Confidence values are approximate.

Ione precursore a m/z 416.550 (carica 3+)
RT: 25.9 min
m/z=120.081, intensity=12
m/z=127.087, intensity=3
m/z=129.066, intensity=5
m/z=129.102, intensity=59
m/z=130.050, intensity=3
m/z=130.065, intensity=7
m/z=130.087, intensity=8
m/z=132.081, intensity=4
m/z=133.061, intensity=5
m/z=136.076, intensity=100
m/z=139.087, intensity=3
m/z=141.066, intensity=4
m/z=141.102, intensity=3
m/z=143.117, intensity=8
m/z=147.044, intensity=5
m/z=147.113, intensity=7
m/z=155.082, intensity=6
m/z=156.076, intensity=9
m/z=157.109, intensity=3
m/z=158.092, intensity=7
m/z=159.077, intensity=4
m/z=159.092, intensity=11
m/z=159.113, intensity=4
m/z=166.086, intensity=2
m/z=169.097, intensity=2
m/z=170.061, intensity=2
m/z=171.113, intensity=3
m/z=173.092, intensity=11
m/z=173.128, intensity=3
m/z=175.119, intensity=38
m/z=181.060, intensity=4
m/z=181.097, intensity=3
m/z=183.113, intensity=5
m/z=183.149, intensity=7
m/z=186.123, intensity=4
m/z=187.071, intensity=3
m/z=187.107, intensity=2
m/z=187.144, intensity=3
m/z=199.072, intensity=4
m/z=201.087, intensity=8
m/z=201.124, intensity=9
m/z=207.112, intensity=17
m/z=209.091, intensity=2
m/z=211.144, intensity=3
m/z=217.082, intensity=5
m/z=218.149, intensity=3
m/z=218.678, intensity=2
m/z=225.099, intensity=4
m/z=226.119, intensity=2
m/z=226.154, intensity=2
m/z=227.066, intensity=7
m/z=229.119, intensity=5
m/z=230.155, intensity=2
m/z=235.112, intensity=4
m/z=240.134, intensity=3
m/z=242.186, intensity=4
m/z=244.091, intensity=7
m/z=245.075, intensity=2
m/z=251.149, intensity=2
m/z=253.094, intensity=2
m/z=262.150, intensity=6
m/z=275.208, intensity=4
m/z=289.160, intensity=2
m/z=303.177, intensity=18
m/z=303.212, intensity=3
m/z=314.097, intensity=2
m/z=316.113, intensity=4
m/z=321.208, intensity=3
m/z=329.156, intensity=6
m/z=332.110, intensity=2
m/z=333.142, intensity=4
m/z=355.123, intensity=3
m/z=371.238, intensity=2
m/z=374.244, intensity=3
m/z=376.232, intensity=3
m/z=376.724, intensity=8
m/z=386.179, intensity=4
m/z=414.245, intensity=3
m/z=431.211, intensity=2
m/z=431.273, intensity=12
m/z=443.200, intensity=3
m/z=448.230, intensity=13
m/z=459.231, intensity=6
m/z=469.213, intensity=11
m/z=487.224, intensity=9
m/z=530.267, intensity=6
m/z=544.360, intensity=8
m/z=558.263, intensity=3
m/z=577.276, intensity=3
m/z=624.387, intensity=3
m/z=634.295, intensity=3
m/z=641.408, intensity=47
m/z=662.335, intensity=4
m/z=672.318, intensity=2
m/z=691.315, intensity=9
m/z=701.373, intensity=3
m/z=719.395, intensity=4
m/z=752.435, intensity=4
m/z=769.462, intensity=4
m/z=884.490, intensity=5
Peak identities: 175.119 [y1], 303.177 [y3], 431.273 [y4], 544.360 [y5], 641.408 [y6], 321.208 [y6++], 769.462 [y7], 884.490 [y8], 157.109 [y1-H2O], 158.092 [y1-NH3], 414.245 [y4-NH3], 624.387 [y6-NH3], 752.435 [y7-NH3], 376.724 [y7-NH3++], 207.112 [a2], 316.113 [internal AED], 136.076 [imm(Y)]
ID: YAEDQPLKGAR (confidence 99%)
Modifications: none
Formula: C54H86N16O18
Share of listed intensity explained: 39%
Backbone bonds with an ion: 7 of 10
Precursor neutral mass: 1246.628 Da
Order not fixed by the main ion series: Y1-E3, G9-A10
Probably mixed in: RGDGTAGGEWSR, 3+, precursor 416.86. Ions: 262.150 [y2], 329.156 [b3], 386.179 [b4], 448.230 [y3], 487.224 [b5], 558.263 [b6], 577.276 [y4], 634.295 [y5], 691.315 [y6]

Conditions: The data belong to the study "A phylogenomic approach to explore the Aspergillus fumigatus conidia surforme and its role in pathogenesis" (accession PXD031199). The sample: material: conidial surface peptides (trypsin shaving); medium: potato dextrose agar. The proteins underwent trypsin digestion. The measurements were made on Q Exactive HF.